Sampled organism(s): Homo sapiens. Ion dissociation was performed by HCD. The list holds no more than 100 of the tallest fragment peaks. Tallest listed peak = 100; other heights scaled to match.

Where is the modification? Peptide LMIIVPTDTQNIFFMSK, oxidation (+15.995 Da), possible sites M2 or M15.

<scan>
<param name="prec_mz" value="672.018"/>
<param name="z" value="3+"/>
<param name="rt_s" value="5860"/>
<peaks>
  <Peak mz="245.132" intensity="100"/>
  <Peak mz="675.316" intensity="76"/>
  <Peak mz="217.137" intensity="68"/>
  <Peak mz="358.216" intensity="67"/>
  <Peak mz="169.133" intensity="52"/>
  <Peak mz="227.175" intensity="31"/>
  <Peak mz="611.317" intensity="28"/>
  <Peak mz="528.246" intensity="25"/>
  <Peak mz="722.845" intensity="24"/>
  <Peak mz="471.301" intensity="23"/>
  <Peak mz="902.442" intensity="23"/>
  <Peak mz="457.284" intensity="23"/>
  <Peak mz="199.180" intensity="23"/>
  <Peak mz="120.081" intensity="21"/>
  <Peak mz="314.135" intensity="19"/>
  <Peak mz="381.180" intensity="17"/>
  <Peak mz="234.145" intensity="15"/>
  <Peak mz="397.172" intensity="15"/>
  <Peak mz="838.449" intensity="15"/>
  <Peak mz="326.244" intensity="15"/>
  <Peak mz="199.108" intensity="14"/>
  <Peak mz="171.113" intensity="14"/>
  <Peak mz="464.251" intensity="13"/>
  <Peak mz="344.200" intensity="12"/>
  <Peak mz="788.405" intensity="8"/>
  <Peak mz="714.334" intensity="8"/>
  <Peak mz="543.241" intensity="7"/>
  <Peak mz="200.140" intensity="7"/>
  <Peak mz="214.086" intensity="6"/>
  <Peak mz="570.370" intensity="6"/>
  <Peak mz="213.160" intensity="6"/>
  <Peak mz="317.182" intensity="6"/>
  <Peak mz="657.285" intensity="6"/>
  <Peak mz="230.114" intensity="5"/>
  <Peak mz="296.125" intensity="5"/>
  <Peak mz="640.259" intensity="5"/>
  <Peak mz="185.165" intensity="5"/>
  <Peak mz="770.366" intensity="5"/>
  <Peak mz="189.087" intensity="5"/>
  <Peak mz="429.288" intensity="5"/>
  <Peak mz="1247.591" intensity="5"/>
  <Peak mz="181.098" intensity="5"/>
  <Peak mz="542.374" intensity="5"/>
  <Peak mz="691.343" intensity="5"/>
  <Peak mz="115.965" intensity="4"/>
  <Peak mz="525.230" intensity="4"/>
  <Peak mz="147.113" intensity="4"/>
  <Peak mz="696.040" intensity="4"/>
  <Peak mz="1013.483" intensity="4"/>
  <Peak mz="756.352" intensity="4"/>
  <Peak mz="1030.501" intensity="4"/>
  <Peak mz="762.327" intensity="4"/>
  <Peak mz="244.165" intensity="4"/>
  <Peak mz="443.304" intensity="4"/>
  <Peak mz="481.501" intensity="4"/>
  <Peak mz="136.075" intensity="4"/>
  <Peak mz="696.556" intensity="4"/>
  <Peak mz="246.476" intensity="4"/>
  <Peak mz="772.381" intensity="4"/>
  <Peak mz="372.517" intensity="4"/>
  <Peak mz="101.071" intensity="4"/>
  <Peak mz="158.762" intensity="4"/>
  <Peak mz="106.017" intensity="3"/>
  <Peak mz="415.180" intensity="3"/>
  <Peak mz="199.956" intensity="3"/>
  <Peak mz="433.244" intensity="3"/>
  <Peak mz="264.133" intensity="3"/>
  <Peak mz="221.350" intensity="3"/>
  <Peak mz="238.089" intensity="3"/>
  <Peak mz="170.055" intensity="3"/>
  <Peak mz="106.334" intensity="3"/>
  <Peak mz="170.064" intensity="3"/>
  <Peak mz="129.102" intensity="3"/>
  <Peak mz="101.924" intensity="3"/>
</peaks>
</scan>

The fragment evidence, b2 at 245.132, b3 at 358.216 and y5 at 675.316, agrees with M15 but not with M2. The site is M15: LMIIVPTDTQNIFFM(+15.99)SK.

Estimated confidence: almost certain
Fragment assignments: 245.132 [b2], 675.316 [y5], 217.137 [a2], 358.216 [b3], 227.175 [int(II)], 611.317 [y5-CH4SO], 528.246 [y4], 722.845 [y12++], 471.301 [b4], 902.442 [y7], 457.284 [int(MIIV)], 199.180 [int(II-CO)], 120.081 [Imm-F], 314.135 [int(PTD)], 381.180 [y3], 234.145 [y2], 838.449 [y7-CH4SO], 326.244 [int(IIV)], 199.108 [int(PT)], 171.113 [int(PT-CO)], 464.251 [y4-CH4SO], 788.405 [y6], 714.334 [y12-NH3++], 543.241 [int(PTDTQ)], 570.370 [b5], 213.160 [int(IV)], 317.182 [y3-CH4SO], 657.285 [int(PTDTQN)], 230.114 [int(TQ)], 296.125 [int(PTD-H2O)], 185.165 [int(IV-CO)], 181.098 [int(PT-H2O)], 542.374 [a5], 147.113 [y1], 1013.483 [y8-NH3], 1030.501 [y8], 443.304 [a4], 772.381 [y13++], 101.071 [Imm-Q], 415.180 [int(PTDT)], 129.102 [y1-H2O]